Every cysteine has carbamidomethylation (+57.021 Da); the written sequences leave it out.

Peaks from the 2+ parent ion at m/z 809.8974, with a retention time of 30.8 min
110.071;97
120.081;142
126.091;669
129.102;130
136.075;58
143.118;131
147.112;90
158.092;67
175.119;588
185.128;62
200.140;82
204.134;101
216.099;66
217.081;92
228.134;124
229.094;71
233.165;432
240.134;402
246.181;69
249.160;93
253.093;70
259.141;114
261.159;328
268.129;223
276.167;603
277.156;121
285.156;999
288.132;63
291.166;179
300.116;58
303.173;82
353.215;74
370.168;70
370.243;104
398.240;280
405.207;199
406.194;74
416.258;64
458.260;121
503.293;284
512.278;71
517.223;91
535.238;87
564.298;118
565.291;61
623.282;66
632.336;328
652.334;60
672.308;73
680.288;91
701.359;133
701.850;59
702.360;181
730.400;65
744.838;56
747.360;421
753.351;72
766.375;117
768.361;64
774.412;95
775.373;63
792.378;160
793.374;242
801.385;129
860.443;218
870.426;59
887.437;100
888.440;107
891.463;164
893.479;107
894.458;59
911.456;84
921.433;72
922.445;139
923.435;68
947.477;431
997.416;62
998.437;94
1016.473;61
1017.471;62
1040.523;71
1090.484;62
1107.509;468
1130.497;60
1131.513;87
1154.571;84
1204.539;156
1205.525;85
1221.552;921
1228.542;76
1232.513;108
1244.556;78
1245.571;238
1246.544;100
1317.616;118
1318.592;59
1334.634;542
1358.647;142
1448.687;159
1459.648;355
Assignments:
mz,ion
175.12,y(1)
303.17,y(2)
416.26,y(3)
503.29,y(4)
632.34,y(5)
747.36,y(6)
860.44,y(7)
947.48,y(8)
1107.51,y(9)
1221.55,y(10)
1334.63,y(11)
1448.69,y(12)
285.16,b(2)
398.24,b(3)
512.28,b(4)
672.31,b(5)
158.09,y(1)-NH3
1090.48,y(9)-NH3
1204.54,y(10)-NH3
1317.62,y(11)-NH3
268.13,b(2)-NH3
143.12,a(1)
370.24,a(3)
801.39,precursor-NH3++
200.14,internal NI-CO
217.08,internal ES
228.13,internal NI
126.09,imm K(ac)-NH3
Top candidate: K(ac)NINCSIDESLQR (confidence 0.65) or (ac)-KNINCSIDESLQR (confidence 0.25)
The site of the modification is ambiguous.
From protein: Hydroxymethylglutaryl-CoA lyase, mitochondrial (HMGCL, Q29448); Protein positions: 137-149; Organism: Bos taurus; Precursor neutral mass: 1617.780 Da

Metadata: Source organism: Bos taurus. Sample conditions: strain: Holstein; material: rumen epithelium. Proteolytic enzyme: trypsin. Recorded with HCD fragmentation (instrument: Q Exactive HF).